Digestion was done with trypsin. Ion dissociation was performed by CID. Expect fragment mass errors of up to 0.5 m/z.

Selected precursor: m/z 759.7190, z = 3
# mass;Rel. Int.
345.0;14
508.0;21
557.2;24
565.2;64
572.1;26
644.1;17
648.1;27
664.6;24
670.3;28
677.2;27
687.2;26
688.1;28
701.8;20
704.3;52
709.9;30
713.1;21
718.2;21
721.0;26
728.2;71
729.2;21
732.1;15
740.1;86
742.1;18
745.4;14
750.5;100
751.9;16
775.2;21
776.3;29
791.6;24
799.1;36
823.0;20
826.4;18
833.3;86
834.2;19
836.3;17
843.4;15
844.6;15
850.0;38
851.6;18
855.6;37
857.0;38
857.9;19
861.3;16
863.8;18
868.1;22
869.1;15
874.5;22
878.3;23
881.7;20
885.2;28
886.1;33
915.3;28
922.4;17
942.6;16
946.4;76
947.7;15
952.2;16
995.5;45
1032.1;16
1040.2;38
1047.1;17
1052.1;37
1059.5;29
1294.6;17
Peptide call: LAACFLDSMATLGLAAYGYGIR
Assignment confidence: 99%
Competing matches: none close
Calculated monoisotopic mass: 2276.1333 Da
Error: +0.8 ppm
Bonds covered: 13 of 21
Order not fixed by the main ion series: L1-A2, A3-F5, L6-M9, A10-L12
Fragment matches:
y(3)	345.0
y(4)	508.0
y(5)	565.2
b(13)^2	648.1
b(14)^2	704.3
y(6)	728.2
y(6) isotope	729.2
b(15)^2	740.1
b(16)^2	775.2
y(7)	799.1
b(17)^2	857.0
b(18)^2	885.2
y(17)^2	886.1
b(9)	952.2
b(20)^2	995.5
y(10)	1040.2
y(20)^2	1047.1
b(21)^2	1052.1
b(13)	1294.6